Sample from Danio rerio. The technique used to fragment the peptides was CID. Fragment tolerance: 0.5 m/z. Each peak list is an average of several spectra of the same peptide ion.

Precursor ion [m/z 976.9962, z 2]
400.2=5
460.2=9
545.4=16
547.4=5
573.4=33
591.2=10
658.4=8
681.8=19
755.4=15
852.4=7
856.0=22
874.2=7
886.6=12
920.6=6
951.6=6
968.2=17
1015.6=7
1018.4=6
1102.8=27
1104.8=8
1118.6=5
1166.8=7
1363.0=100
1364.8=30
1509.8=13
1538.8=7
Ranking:
1. LESGGFPYSEDIIEAVVK 0.99
Modified residues: none
Elemental formula: C89H137N19O30
Share of listed intensity explained: 74%
Peak identities: y5 (545.4) | b6-H2O (573.4) | b6 (591.2) | y6 (658.4) | y12++ (681.8) | y13++ (755.4) | y16++ (856.0) | y8 (886.6) | parent-H2O++ (968.2) | y9 (1015.6) | y10 (1102.8) | y12 (1363.0) | y13 (1509.8)